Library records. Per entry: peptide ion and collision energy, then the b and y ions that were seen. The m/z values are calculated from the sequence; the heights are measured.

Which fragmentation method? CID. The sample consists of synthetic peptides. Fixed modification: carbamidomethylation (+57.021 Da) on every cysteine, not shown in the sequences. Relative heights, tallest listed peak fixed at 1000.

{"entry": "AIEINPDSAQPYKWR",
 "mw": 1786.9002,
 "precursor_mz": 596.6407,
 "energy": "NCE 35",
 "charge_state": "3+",
 "ions": [[175.119, 1, "y1"], [185.128, 111, "b2"], [314.171, 117, "b3"], [361.198, 3, "y2"], [375.208, 17, "y5^2"], [427.255, 57, "b4"], [439.238, 4, "y6^2"], [474.756, 6, "y7^2"], [489.293, 1, "y3"], [518.272, 35, "y8^2"], [541.298, 78, "b5"], [624.312, 356, "y10^2"], [638.351, 3, "b6"], [652.357, 1, "y4"], [681.333, 373, "y11^2"], [714.362, 1, "b13^2"], [737.875, 1000, "y12^2"], [749.409, 10, "y5"], [753.378, 4, "b7"], [807.402, 3, "b14^2"], [840.410, 1, "b8"], [858.939, 20, "y14^2"], [877.468, 1, "y6"], [911.447, 1, "b9"], [948.505, 1, "y7"], [1035.537, 5, "y8"], [1039.505, 2, "b10"], [1247.617, 2, "y10"], [1299.622, 1, "b12"]]}

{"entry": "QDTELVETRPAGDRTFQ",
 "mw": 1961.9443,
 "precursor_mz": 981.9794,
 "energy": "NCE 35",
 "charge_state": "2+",
 "ions": [[294.145, 2, "y2"], [345.140, 3, "b3"], [395.193, 2, "y3"], [446.220, 1, "y8^2"], [474.183, 2, "b4"], [524.270, 7, "y9^2"], [536.767, 1, "b9^2"], [551.294, 239, "y4"], [574.794, 151, "y10^2"], [585.293, 1, "b10^2"], [587.267, 5, "b5"], [639.315, 7, "y11^2"], [649.323, 4, "b12^2"], [666.321, 11, "y5"], [686.336, 8, "b6"], [688.849, 17, "y12^2"], [723.342, 19, "y6"], [745.392, 148, "y13^2"], [784.887, 39, "b14^2"], [794.379, 12, "y7"], [809.913, 23, "y14^2"], [815.378, 23, "b7"], [835.411, 30, "b15^2"], [860.437, 1000, "y15^2"], [891.432, 139, "y8"], [908.945, 121, "b16^2"], [917.950, 61, "y16^2"], [1047.533, 6, "y9"], [1072.527, 32, "b9"], [1148.581, 89, "y10"], [1169.580, 26, "b10"], [1240.617, 7, "b11"], [1277.623, 7, "y11"], [1297.638, 6, "b12"], [1376.692, 4, "y12"], [1412.665, 142, "b13"], [1489.776, 1, "y13"], [1618.818, 2, "y14"], [1669.814, 1, "b15"]]}

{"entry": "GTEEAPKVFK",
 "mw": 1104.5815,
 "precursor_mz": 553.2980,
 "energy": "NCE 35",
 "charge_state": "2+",
 "ions": [[159.076, 15, "b2"], [288.119, 52, "b3"], [294.181, 273, "y2"], [345.221, 20, "y6^2"], [357.177, 29, "b7^2"], [393.250, 110, "y3"], [409.742, 71, "y7^2"], [417.162, 146, "b4"], [474.263, 529, "y8^2"], [480.245, 50, "b9^2"], [488.199, 148, "b5"], [521.345, 869, "y4"], [524.787, 227, "y9^2"], [585.251, 19, "b6"], [618.397, 1000, "y5"], [689.434, 805, "y6"], [713.346, 45, "b7"], [812.415, 320, "b8"], [818.477, 538, "y7"], [947.520, 258, "y8"], [959.483, 322, "b9"]]}

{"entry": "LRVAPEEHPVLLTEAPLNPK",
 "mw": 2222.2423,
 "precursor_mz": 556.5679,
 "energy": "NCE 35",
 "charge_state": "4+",
 "ions": [[185.134, 4, "b3^2"], [244.166, 29, "y2"], [269.179, 1, "b5^2"], [270.192, 2, "b2"], [284.676, 299, "y5^2"], [311.503, 2, "b8^3"], [320.195, 72, "y6^2"], [333.700, 1, "b6^2"], [358.208, 22, "y3"], [369.261, 1, "b3"], [384.716, 28, "y7^2"], [398.222, 5, "b7^2"], [414.572, 3, "b11^3"], [435.240, 75, "y8^2"], [440.298, 7, "b4"], [452.266, 16, "b12^3"], [466.751, 29, "b8^2"], [471.293, 105, "y4"], [476.945, 22, "y13^3"], [491.782, 9, "y9^2"], [528.963, 75, "b14^3"], [562.974, 1, "y15^3"], [564.812, 7, "b10^2"], [568.345, 757, "y5"], [584.993, 30, "b16^3"], [595.324, 7, "y16^3"], [597.858, 6, "y11^2"], [619.004, 7, "y17^3"], [621.354, 112, "b11^2"], [622.688, 32, "b17^3"], [639.382, 171, "y6"], [646.385, 7, "y12^2"], [652.026, 5, "y18^3"], [660.702, 23, "b18^3"], [666.393, 43, "b6"], [677.896, 249, "b12^2"], [704.060, 17, "y19^3"], [714.914, 8, "y13^2"], [728.420, 207, "b13^2"], [768.425, 82, "y7"], [779.435, 5, "y14^2"], [792.941, 1000, "b14^2"], [795.436, 12, "b7"], [828.459, 310, "b15^2"], [869.473, 14, "y8"], [892.483, 1, "y16^2"], [928.002, 1, "y17^2"], [932.495, 3, "b8"], [933.528, 4, "b17^2"], [977.536, 1, "y18^2"], [982.557, 2, "y9"], [990.549, 1, "b18^2"], [1128.616, 1, "b10"], [1241.700, 1, "b11"]]}

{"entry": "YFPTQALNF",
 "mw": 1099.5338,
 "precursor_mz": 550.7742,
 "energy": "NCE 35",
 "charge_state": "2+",
 "ions": [[166.086, 343, "y1"], [280.129, 597, "y2"], [311.139, 147, "b2"], [393.213, 293, "y3"], [408.192, 42, "b3"], [464.250, 654, "y4"], [509.239, 175, "b4"], [592.309, 96, "y5"], [637.298, 644, "b5"], [693.357, 45, "y6"], [708.335, 384, "b6"], [790.409, 209, "y7"], [821.419, 1000, "b7"], [935.462, 484, "b8"], [937.478, 94, "y8"]]}